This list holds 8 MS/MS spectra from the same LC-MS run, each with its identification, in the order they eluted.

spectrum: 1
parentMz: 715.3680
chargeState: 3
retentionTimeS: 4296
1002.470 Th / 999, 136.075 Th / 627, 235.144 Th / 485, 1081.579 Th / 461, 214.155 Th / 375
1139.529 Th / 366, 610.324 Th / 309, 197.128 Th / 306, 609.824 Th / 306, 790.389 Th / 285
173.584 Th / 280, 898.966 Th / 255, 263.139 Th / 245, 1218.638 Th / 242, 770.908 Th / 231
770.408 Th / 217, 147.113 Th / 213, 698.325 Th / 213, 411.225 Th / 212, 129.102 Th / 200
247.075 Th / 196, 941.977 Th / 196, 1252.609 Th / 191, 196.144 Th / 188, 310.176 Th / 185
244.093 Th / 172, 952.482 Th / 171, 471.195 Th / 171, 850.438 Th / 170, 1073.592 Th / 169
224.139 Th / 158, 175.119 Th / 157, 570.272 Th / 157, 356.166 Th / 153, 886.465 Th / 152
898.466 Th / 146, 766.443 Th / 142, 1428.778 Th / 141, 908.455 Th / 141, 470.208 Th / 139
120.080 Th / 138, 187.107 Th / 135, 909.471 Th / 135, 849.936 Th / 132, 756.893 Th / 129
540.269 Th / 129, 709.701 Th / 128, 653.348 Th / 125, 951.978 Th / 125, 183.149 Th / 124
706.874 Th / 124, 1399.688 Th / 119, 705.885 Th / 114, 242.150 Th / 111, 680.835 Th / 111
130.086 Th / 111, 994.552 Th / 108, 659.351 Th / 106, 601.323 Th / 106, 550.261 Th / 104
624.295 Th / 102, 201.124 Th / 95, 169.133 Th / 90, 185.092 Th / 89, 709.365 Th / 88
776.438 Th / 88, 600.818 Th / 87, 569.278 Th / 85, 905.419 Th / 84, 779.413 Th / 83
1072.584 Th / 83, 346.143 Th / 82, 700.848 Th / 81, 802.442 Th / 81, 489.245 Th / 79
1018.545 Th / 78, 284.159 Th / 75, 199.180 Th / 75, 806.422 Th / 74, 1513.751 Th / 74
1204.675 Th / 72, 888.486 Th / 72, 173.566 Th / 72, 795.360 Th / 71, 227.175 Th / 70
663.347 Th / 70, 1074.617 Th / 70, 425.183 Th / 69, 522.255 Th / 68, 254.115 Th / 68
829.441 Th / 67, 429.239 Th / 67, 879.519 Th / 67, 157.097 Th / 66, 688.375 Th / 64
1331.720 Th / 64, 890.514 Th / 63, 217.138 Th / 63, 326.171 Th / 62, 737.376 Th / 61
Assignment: QLMDVEPIHSDILLETYK
Confidence: firm
Assigned peaks: 136.075 Imm-Y | 1081.579 y9 | 214.155 a2 | 610.324 y10++ 13C | 609.824 y10++ | 1218.638 y10 | 770.908 y13-NH3++ | 770.408 y13-H2O++ | 147.113 y1 | 698.325 b6-H2O | 411.225 y3 | 129.102 y1-H2O | 247.075 MD internal | 310.176 y2 | 952.482 y16++ 13C | 471.195 b4-NH3 | 224.139 b2-H2O | 356.166 b3-NH3 | 886.465 y15++ | 766.443 y6 | 1428.778 y12 | 908.455 b8-H2O | 470.208 b4-H2O | 540.269 y4 | 709.701 p-NH3+++ | 653.348 y5 | 951.978 y16++ | 705.885 y12-H2O++ | 242.150 b2 | 680.835 b12-H2O++ | 130.086 y1-NH3 | 994.552 y8 | 601.323 y10-H2O++ 13C | 550.261 PIHSD internal | 624.295 b11-H2O++ | 709.365 p-H2O+++ | 600.818 y10-H2O++ | 569.278 b5-H2O | 779.413 y13++ | 346.143 MDV internal | 199.180 IL-CO internal | 227.175 IL internal | 663.347 PIHSDI internal | 522.255 y4-H2O | 879.519 y7 | 1331.720 y11 | 326.171 VEP internal | 737.376 b13-H2O++

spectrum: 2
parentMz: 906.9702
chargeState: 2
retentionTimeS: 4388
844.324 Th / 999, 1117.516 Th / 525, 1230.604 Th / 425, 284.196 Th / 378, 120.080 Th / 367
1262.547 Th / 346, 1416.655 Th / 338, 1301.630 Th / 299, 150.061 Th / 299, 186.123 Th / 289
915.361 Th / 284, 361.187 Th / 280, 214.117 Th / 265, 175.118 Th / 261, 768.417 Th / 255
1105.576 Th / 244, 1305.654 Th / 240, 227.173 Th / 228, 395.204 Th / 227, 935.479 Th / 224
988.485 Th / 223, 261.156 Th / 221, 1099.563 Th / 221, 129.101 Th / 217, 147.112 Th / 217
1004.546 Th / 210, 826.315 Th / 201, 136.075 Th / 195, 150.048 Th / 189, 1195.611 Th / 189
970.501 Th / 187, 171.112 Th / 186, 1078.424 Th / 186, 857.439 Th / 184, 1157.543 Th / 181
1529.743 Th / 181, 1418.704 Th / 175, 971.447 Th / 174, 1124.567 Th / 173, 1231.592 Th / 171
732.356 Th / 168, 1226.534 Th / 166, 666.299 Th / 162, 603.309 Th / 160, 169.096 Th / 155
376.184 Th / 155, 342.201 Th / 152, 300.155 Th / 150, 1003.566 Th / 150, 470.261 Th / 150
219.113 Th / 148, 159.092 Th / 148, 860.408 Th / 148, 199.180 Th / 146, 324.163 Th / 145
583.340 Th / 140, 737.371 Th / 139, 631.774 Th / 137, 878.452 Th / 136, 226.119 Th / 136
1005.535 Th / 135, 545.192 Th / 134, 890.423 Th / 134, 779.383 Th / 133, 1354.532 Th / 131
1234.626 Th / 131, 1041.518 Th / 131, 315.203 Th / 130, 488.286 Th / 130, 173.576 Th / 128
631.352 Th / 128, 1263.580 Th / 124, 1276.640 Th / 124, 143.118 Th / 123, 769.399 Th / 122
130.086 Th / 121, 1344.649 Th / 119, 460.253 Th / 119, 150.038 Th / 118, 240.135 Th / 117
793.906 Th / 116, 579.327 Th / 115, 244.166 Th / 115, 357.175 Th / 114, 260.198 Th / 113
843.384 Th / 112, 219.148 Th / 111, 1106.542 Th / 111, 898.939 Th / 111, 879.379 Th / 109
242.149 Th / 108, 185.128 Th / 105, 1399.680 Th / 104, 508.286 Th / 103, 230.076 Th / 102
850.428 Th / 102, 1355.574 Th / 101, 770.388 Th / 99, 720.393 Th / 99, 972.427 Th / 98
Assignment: VSHALAEGLGVIAC[Methylthio]IGEK
Confidence: good
Assigned peaks: 1105.576 y11 | 1305.654 y13 | 395.204 b4 | 935.479 b10 | 129.101 y1-H2O | 147.112 y1 | 857.439 y17++ | 666.299 y6 | 169.096 b2-H2O | 324.163 b3 | 878.452 y8 | 779.383 y7 | 1234.626 y12 | 769.399 b16++ | 130.086 y1-NH3 | 579.327 b6 | 508.286 b5

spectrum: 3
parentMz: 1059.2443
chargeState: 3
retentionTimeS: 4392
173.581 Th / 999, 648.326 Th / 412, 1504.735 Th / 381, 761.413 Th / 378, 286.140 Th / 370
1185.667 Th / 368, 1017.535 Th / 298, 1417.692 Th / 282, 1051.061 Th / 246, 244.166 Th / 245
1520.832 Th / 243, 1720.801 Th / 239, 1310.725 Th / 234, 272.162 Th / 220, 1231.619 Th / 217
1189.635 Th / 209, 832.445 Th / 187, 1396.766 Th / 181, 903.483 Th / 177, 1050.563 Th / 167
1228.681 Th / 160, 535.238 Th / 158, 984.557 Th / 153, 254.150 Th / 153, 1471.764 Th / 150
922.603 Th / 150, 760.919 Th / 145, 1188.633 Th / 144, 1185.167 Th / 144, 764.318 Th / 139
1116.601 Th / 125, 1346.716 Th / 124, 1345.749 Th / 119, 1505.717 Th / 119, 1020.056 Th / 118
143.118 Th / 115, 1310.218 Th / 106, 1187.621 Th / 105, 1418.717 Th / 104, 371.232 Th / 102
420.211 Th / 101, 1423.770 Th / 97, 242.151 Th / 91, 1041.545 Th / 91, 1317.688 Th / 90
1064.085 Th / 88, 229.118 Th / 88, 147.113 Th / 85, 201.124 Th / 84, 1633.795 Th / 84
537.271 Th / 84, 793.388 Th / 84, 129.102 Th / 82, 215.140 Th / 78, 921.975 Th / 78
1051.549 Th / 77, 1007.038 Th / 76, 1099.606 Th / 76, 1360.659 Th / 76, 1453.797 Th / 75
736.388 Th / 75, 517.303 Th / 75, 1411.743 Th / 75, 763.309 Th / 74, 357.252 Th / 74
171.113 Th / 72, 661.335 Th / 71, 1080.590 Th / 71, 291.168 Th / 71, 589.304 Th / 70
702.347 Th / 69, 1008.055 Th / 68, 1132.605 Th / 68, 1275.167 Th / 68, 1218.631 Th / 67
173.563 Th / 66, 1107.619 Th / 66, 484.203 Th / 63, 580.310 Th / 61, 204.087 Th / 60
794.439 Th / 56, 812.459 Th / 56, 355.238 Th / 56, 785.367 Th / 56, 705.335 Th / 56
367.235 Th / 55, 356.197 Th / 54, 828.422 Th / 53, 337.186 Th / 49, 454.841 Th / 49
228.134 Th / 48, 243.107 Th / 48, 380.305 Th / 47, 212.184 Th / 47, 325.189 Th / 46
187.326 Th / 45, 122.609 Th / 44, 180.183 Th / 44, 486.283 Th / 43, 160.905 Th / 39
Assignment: GITITAYSPLGSPDRPSAKPEDPLLLEIPK
Confidence: good
Assigned peaks: 1185.667 y22++ 13C | 244.166 y2 | 1310.725 y24++ 13C | 272.162 b3 | 1228.681 y23++ | 254.150 b3-H2O | 922.603 y8 | 1185.167 y22++ | 1345.749 b26++ | 143.118 a2 | 1310.218 y24++ | 147.113 y1 | 129.102 y1-H2O | 357.252 y3 | 171.113 b2 | 1008.055 y18++ | 367.235 b4-H2O

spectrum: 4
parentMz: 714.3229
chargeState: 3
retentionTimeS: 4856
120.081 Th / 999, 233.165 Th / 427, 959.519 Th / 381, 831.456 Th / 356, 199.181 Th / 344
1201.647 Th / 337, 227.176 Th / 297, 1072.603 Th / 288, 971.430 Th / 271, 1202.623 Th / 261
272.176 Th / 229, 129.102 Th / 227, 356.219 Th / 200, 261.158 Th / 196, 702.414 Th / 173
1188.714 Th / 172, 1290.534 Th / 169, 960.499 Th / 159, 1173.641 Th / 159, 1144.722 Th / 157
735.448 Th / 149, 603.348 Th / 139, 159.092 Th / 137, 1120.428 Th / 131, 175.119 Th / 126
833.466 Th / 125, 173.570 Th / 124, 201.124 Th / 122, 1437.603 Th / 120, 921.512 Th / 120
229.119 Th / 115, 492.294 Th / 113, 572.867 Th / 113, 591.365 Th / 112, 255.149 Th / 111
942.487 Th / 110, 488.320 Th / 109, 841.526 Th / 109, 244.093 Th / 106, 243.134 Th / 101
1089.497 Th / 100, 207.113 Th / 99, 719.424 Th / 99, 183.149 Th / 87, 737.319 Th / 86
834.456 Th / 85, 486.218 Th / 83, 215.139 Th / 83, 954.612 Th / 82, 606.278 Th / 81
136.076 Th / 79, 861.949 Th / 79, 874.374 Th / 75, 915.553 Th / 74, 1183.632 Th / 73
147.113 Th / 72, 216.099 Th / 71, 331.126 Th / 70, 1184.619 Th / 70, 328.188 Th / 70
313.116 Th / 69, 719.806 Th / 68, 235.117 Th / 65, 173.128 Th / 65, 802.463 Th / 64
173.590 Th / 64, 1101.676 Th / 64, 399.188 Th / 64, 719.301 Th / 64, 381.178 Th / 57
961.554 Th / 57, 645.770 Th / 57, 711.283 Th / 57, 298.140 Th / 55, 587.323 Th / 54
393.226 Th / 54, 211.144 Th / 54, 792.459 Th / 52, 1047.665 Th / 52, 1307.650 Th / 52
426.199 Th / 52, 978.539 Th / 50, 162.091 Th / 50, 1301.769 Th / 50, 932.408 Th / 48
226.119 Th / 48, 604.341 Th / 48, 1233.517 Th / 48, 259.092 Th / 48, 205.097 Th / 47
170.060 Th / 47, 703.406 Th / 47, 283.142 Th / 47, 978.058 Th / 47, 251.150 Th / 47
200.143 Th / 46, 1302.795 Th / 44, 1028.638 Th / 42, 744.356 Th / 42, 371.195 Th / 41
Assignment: FIQDSIFGLC[Methylthio]PHMTEDNK
Confidence: firm
Assigned peaks: 120.081 Imm-F | 233.165 a2 | 971.430 y8 | 129.102 y1-H2O | 261.158 b2 | 1290.534 y11 | 1120.428 y9 | 1437.603 y12 | 737.319 y6 | 486.218 y8++ | 606.278 y5 | 874.374 y7 | 147.113 y1 | 331.126 QDS internal | 313.116 QDS-H2O internal | 719.806 y12++ 13C | 719.301 y12++ | 645.770 y11++ | 711.283 PHMTED internal | 932.408 b16-NH3++ | 1233.517 y10
Likely co-fragmented peptide: FSQMLHPIFEEASDVIKEEYPDKNQVVFAR/5 at m/z 714.16, with 175.119 y1 | 393.226 y3 | 492.294 y4 | 591.365 y5 | 719.424 y6 | 744.356 b6 | 833.466 y7 | 1173.641 y10

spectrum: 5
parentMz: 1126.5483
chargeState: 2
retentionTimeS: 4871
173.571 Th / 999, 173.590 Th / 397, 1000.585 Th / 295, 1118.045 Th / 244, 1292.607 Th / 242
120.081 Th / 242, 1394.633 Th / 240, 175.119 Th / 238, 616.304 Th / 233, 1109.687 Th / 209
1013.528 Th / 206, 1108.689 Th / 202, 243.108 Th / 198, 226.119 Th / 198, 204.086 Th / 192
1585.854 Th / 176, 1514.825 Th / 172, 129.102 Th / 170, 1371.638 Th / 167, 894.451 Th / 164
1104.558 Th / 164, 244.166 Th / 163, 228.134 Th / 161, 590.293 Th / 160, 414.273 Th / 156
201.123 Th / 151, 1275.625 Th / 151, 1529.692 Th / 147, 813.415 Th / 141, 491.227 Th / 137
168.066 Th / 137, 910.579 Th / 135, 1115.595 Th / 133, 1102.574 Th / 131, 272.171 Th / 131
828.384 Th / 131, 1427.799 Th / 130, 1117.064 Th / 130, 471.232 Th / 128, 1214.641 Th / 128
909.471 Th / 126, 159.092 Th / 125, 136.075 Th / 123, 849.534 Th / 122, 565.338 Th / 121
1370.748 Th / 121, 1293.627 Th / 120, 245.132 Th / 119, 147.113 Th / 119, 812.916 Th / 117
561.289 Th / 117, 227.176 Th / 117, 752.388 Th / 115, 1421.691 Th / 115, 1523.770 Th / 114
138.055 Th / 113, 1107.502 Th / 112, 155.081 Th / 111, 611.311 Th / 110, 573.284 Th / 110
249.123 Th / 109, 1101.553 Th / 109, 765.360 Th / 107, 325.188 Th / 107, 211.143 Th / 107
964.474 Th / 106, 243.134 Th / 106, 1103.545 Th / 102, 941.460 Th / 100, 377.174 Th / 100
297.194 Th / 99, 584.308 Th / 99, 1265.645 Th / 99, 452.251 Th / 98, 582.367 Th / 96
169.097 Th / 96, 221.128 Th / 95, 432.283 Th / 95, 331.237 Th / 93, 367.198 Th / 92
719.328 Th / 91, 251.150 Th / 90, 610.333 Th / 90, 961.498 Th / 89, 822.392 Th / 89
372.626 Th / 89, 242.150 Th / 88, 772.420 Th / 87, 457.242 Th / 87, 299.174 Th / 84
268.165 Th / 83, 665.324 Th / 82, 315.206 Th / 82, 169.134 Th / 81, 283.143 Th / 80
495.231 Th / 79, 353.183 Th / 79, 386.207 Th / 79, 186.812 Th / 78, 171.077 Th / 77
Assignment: GPAVGIDLGTTYSC[Methylthio]VGVFQHGK
Confidence: good
Assigned peaks: 1118.045 p-NH3++ | 120.081 Imm-F | 226.119 b3 | 129.102 y1-H2O | 1371.638 y12 | 1529.692 y14 | 136.075 Imm-Y | 147.113 y1 | 1107.502 y10 | 155.081 b2 | 765.360 y14++ | 325.188 b4 | 964.474 y18++ | 297.194 a4 | 772.420 y7
Likely co-fragmented peptide: LLEAQLASGGVVDPVNSVFLPK/2 at m/z 1127.13, with 227.176 b2 | 244.166 y2 | 1000.585 y9 | 1427.799 y14 | 1514.825 y15 | 1585.854 y16

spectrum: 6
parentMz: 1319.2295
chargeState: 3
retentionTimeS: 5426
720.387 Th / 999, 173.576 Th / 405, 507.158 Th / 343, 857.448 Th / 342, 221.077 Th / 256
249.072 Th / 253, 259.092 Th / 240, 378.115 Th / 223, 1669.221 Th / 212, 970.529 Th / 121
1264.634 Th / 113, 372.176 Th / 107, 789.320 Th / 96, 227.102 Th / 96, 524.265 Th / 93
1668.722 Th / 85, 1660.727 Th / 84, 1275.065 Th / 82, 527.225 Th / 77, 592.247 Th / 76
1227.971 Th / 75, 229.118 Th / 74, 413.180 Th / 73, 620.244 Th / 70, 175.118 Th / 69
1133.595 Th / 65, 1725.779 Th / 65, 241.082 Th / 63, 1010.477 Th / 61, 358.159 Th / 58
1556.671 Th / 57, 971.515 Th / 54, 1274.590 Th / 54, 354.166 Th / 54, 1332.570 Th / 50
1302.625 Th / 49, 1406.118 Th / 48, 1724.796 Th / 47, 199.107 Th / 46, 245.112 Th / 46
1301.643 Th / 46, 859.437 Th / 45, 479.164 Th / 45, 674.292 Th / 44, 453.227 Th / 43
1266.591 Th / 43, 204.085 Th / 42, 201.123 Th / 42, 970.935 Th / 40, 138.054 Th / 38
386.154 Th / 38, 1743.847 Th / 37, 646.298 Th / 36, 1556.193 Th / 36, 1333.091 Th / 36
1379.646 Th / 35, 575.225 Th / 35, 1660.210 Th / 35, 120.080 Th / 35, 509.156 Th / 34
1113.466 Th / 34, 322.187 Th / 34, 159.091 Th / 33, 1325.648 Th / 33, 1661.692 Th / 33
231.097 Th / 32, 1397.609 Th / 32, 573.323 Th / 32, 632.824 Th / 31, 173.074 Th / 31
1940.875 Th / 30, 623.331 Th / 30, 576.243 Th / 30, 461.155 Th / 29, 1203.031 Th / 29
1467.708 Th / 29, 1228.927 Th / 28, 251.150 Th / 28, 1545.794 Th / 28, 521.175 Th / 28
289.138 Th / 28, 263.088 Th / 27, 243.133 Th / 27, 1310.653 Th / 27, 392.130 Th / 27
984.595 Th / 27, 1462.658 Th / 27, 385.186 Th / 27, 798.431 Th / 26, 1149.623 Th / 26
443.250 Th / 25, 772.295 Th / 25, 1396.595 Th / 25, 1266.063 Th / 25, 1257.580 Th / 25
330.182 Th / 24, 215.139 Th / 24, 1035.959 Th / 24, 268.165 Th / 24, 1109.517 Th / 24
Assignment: C[Methylthio]VEELPEWNFDGSSTFQSEGSNSDMYLHPVAMFR
Confidence: firm
Assigned peaks: 720.387 y6 | 507.158 b4 | 857.448 y7 | 221.077 a2 | 249.072 b2 | 259.092 EE internal | 378.115 b3 | 1669.221 y29++ 13C | 970.529 y8 | 1264.634 y10 | 372.176 EEL internal | 789.320 PEWNFD internal | 227.102 PE internal | 524.265 y4 | 1668.722 y29++ | 527.225 PEWN internal | 592.247 a5 | 229.118 VE internal | 413.180 PEW internal | 620.244 b5 | 175.118 y1 | 1133.595 y9 | 241.082 EE-H2O internal | 358.159 VEE internal | 354.166 EEL-H2O internal | 1724.796 y15 | 199.107 PE-CO internal | 479.164 a4 | 674.292 PEWNF internal | 453.227 y3 | 201.123 VE-CO internal | 970.935 y17++ | 1379.646 y11 | 1660.210 y29-NH3++ | 120.080 Imm-F | 322.187 y2 | 159.091 Imm-W | 231.097 EE-CO internal | 632.824 y10++ | 1940.875 y17 | 623.331 y5 | 251.150 LH internal | 243.133 EL internal | 1396.595 y25-H2O++ | 1266.063 y23-NH3++ | 215.139 EL-CO internal | 268.165 PVA internal

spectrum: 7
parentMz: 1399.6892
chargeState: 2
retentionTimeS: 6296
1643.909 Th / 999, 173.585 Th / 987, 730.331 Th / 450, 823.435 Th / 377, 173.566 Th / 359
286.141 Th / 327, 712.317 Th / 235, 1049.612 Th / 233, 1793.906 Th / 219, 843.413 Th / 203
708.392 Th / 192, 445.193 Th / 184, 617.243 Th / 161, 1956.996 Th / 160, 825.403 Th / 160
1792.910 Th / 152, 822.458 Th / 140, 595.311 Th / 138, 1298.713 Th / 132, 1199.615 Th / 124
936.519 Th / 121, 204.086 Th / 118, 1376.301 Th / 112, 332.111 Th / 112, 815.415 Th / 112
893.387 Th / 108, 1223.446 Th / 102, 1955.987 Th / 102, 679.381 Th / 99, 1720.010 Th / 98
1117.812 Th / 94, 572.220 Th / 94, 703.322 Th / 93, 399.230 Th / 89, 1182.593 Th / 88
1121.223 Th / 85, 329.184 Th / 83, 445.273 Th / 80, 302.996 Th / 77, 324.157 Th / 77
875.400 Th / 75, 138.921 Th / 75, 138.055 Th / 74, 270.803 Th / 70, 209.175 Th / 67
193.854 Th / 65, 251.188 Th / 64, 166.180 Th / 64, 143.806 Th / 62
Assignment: DGILSDEIYC[Methylthio]PPETAVLLGSYAVQAK
Confidence: good
Assigned peaks: 1643.909 y16 | 730.331 b7 | 823.435 y8 | 286.141 b3 | 712.317 b7-H2O | 1049.612 y10 | 1793.906 y17 13C | 843.413 b8 | 445.193 LSDE internal | 1956.996 y18 13C | 825.403 b8-H2O | 1792.910 y17 | 822.458 y16++ | 595.311 PPETAV internal | 936.519 y9 | 332.111 SDE internal | 815.415 a8 | 1955.987 y18 | 679.381 y6 | 399.230 b4 | 329.184 y3-NH3 | 445.273 y4 | 324.157 PPE internal

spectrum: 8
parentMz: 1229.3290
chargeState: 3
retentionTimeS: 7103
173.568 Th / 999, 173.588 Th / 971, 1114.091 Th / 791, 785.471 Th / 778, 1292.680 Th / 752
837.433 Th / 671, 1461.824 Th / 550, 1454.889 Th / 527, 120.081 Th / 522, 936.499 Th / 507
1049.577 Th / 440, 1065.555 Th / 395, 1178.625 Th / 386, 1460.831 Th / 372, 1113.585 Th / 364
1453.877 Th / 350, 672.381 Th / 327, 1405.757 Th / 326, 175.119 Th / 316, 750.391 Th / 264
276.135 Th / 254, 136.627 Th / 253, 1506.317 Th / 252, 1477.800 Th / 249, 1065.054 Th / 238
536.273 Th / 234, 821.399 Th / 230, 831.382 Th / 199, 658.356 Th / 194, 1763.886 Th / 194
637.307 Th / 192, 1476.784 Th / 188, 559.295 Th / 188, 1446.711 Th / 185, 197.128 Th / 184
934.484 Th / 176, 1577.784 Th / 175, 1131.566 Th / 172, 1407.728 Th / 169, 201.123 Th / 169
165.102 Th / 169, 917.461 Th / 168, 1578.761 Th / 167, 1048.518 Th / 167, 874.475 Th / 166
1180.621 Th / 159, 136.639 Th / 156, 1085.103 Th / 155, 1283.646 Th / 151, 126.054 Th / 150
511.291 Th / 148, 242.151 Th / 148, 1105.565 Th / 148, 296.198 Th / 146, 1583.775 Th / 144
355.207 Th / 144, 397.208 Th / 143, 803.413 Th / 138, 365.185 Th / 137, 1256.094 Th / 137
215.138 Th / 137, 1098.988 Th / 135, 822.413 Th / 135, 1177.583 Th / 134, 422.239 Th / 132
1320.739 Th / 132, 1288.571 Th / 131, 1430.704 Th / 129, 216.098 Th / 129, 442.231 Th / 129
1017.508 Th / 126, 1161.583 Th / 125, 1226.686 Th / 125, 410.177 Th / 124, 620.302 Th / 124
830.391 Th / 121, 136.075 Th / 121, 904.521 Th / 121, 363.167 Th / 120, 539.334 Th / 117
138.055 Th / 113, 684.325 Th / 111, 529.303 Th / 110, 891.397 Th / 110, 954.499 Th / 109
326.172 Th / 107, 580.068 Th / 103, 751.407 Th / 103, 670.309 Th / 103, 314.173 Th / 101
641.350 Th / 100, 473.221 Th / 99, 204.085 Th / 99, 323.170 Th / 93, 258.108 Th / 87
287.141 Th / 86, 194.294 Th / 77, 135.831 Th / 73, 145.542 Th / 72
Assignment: ITVNTFPPQVHLLPPPSEELALNELVSLTC[Methylthio]LVR
Confidence: firm
Assigned peaks: 1114.091 y20++ 13C | 1292.680 y11 | 837.433 y7 | 1461.824 b13 13C | 120.081 Imm-F | 936.499 y8 | 1049.577 y9 | 1065.555 y19++ 13C | 1178.625 y10 | 1460.831 b13 | 1113.585 y20++ | 672.381 PPQVHL internal | 1405.757 y12 | 175.119 y1 | 750.391 y6 | 1065.054 y19++ | 536.273 y4 | 658.356 b6-H2O | 637.307 y5 | 1476.784 y13 | 197.128 b2-H2O | 511.291 b5-H2O | 296.198 b3-H2O | 215.138 b2 | 422.239 PPQV internal | 1161.583 y10-NH3 | 1226.686 y22++ | 620.302 y5-NH3 | 363.167 NTF internal | 529.303 b5 | 314.173 ELA internal | 323.170 PPQ internal

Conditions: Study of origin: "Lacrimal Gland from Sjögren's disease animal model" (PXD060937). The biological source of the sample is Mus musculus. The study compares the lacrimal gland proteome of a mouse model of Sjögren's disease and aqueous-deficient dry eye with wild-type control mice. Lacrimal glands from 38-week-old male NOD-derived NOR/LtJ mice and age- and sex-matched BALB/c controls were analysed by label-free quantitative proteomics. Cleavage enzyme: trypsin. MS instrument: Orbitrap Fusion ETD | fragmentation: HCD.